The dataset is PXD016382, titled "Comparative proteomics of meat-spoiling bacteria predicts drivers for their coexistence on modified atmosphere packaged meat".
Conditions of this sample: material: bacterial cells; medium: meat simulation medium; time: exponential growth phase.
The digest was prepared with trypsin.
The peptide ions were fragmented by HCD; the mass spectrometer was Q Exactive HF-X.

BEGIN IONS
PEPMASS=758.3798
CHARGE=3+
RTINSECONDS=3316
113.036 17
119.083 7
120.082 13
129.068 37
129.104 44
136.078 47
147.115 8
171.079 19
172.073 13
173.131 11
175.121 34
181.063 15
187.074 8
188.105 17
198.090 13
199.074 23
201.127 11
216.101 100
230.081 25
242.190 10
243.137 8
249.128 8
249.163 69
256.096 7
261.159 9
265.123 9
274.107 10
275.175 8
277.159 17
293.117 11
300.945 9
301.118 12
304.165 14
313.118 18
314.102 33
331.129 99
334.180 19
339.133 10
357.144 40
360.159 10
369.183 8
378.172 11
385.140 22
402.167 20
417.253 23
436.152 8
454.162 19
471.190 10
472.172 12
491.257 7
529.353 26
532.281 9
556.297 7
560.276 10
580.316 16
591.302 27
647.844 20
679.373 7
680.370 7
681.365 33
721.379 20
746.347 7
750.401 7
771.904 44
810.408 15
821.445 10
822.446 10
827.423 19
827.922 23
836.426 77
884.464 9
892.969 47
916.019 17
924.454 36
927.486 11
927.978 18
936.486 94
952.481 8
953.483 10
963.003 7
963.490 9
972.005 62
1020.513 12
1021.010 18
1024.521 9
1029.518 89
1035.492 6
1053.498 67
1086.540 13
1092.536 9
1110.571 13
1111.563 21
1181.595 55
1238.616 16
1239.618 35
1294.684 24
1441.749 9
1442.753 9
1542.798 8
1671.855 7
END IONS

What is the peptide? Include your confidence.
TNDASIETFLKENETYIER
Probability: 0.99

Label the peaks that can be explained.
[(120.082, "imm F"), (136.078, "imm Y"), (173.131, "internal SI-CO"), (175.121, "y(1)+"), (187.074, "internal DA"), (188.105, "a(2)+"), (198.090, "b(2)-H2O+"), (199.074, "b(2)-NH3+"), (201.127, "internal SI"), (216.101, "b(2)+"), (230.081, "internal ND"), (242.190, "internal LK"), (243.137, "internal IE"), (249.128, "internal TF"), (249.163, "internal YI-CO"), (256.096, "internal DAS-H2O"), (265.123, "internal TY"), (274.107, "internal DAS"), (277.159, "internal YI"), (301.118, "internal NDA"), (304.165, "y(2)+"), (313.118, "b(3)-H2O+"), (314.102, "b(3)-NH3+"), (331.129, "b(3)+"), (360.159, "internal ETF-H2O"), (378.172, "internal ETF"), (385.140, "b(4)-NH3+"), (402.167, "b(4)+"), (417.253, "y(3)+"), (471.190, "b(5)-H2O+"), (472.172, "b(5)-NH3+"), (491.257, "internal IETF"), (580.316, "y(4)+"), (591.302, "y(9)++"), (647.844, "y(10)++"), (681.365, "y(5)+"), (721.379, "y(11)++"), (771.904, "y(12)++"), (810.408, "y(6)+"), (827.423, "y(13)-H2O++"), (827.922, "y(13)-H2O++ iso1"), (836.426, "y(13)++"), (884.464, "y(14)-NH3++"), (892.969, "y(14)++"), (924.454, "y(7)+"), (927.486, "y(15)-H2O++"), (927.978, "y(15)-NH3++"), (936.486, "y(15)++"), (963.003, "y(16)-H2O++"), (963.490, "y(16)-NH3++"), (972.005, "y(16)++"), (1020.513, "y(17)-H2O++"), (1021.010, "y(17)-NH3++"), (1029.518, "y(17)++"), (1035.492, "y(8)-H2O+"), (1053.498, "y(8)+"), (1086.540, "y(18)++"), (1092.536, "b(10)+"), (1181.595, "y(9)+"), (1294.684, "y(10)+"), (1441.749, "y(11)+"), (1442.753, "y(11)+ iso1"), (1542.798, "y(12)+"), (1671.855, "y(13)+")]

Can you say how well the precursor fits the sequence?
Compared with the calculated m/z (758.3693), the error amounts to +13.9 ppm.

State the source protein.
Valine--tRNA ligase (valS, A0AAW9KDL0, Carnobacterium maltaromaticum), residues 757 to 775.

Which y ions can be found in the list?
y1, y2, y3, y4, y5, y6, y7, y8, y9, y10, y11, y12, y13, y14, y15, y16, y17 and y18.

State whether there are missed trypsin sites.
The sequence shows 1: after K11.